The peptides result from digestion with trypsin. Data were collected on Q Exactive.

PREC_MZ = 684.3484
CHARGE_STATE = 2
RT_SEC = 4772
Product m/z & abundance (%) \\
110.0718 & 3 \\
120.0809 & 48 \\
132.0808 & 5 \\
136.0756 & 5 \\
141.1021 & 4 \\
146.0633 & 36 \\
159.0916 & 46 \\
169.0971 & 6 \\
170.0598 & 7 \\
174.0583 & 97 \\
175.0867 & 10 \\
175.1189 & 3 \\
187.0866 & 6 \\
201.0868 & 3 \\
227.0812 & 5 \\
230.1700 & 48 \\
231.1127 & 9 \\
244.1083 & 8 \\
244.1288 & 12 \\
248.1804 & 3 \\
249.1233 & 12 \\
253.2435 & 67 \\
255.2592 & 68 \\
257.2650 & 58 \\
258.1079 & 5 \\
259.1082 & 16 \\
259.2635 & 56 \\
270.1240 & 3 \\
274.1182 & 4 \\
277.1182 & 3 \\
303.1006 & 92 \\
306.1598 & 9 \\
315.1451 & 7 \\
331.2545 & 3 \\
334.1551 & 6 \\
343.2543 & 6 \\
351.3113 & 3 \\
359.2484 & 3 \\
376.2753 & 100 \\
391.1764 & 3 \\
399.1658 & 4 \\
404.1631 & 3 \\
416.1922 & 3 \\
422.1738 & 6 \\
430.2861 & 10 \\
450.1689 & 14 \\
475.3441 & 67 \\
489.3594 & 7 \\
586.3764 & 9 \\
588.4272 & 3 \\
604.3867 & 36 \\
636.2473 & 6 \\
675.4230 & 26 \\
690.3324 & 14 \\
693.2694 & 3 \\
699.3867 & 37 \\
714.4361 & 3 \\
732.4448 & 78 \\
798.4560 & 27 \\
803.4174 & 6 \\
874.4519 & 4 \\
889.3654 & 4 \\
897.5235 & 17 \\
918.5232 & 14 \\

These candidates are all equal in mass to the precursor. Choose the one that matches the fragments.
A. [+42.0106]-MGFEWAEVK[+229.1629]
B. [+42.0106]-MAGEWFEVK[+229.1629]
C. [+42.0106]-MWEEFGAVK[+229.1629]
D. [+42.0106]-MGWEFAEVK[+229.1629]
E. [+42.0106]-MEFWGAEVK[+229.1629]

E.

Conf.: 99%
Explained peaks:
  376.2753 y(1)
  174.0583 b(1)
  303.1006 b(2)
  732.4448 y(5)
  475.3441 y(2)
  230.1700 tag ion
  120.0809 imm. F
  159.0916 imm. W
  146.0633 a(1)
  604.3867 y(3)
  675.4230 y(4)
  259.1082 internal-EF-H2O
  450.1689 b(3)
  918.5232 y(6)
  249.1233 internal-EF-CO
  306.1598 internal-FW-CO
  586.3764 y(3)-H2O
  244.1083 internal-WG
  315.1451 internal-WGA
  334.1551 internal-FW
  422.1738 a(3)
  636.2473 b(4)
  258.1079 internal-GAE
  693.2694 b(5)
  714.4361 y(5)-H2O
  391.1764 internal-FWG
  277.1182 internal-EF
  201.0868 internal-AE
  359.2484 y(1)-NH3